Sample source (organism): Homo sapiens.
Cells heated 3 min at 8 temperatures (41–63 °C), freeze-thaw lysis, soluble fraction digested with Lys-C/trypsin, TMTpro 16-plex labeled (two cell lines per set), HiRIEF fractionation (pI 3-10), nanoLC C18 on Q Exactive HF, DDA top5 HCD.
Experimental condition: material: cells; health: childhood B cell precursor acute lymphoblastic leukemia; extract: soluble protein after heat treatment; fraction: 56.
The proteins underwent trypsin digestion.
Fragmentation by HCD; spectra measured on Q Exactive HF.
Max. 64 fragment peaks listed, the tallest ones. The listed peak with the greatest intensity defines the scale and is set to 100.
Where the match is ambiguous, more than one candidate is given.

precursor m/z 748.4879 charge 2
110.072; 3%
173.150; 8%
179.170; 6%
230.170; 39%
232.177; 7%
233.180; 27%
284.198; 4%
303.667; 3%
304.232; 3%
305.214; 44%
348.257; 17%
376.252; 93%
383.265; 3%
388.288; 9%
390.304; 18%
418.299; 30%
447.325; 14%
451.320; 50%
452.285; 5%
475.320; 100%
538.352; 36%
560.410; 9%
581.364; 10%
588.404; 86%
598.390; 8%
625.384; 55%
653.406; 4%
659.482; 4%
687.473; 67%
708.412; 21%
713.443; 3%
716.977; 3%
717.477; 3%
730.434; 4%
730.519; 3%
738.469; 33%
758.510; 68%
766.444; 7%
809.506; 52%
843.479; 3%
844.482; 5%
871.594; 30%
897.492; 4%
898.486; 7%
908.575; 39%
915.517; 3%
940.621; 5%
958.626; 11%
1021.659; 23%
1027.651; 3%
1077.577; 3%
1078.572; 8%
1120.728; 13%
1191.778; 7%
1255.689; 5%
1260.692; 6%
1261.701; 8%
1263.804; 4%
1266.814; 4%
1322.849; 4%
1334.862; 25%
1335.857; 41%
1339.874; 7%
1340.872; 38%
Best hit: (tmtpro)-AVIVALSSK(tmtpro) (99%)
Modified residues: a TMTpro tag on the N-terminus and a TMTpro tag on K9; Elemental formula: C56[13C]14H124N12[15N]4O18; Theoretical neutral mass: 1494.9631 Da; Explained intensity: 68%; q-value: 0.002; Neutral mass: 1494.961 Da; Peptide ends: one end was not made by the enzyme; Order taken from the database: none
Peak assignments: 284.198 (int. IVA), 305.214 (cleaved tag), 348.257 (a1), 376.252 (b1), 383.265 (int. VIVA), 447.325 (a2), 451.320 (y1), 475.320 (b2), 538.352 (y2), 560.410 (a3), 588.404 (b3), 625.384 (y3), 659.482 (a4), 687.473 (b4), 730.519 (a5), 738.469 (y4), 758.510 (b5), 809.506 (y5), 871.594 (b6), 908.575 (y6), 940.621 (b7-H2O), 958.626 (b7), 1021.659 (y7), 1027.651 (b8-H2O), 1120.728 (y8)